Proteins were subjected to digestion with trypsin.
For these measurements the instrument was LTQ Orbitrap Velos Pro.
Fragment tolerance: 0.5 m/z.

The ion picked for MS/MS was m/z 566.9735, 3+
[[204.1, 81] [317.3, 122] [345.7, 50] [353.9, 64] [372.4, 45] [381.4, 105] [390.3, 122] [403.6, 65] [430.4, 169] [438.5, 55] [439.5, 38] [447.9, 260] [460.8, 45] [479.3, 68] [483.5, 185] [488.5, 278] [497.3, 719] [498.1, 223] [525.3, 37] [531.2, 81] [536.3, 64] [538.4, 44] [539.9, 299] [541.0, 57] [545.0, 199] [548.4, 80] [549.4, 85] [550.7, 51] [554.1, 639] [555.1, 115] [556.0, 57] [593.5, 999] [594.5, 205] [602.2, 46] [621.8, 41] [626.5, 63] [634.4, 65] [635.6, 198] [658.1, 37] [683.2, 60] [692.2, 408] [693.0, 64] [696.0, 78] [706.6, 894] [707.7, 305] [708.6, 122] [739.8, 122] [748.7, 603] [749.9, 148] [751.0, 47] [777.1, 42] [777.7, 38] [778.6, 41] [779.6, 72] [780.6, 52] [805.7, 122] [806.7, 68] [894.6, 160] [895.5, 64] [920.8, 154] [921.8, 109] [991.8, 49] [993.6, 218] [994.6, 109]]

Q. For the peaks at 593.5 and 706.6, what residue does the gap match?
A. The two peaks differ by 113.1; this matches leucine or isoleucine (L/I), residue mass 113.1.

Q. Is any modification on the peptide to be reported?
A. No, none to report.

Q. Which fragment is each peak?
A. y3 +LGK at 317.3, y4 +L at 430.4, y5 +Y at 593.5, y6 +I at 706.6, y6^2+ at 353.9, y7 +V at 805.7, y8^2+ +D at 460.8, y9 +A at 991.8, b8 at 779.6, b8^2+ at 390.3, b9 +D at 894.6, b9^2+ at 447.9, b10 +V at 993.6, b10^2+ at 497.3, b11^2+ +I at 554.1, b12^2+ +Y at 635.6, b13^2+ +L at 692.2, b14^2+ +L at 748.7, b15^2+ +G at 777.1, b8-18^2+ at 381.4, b10-18^2+ at 488.5, b11-18^2+ at 545.0, b14-18^2+ at 739.8, y5 isotope at 594.5, y6 isotope at 707.7, b9 isotope at 895.5, b10 isotope at 994.6

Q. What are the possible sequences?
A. {"SEHGPSLADVIYLLGK": "near certain, 99%"}

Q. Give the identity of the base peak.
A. Peak at m/z 593.5, assigned y5: the last 5 residues (YLLGK), charge 1+.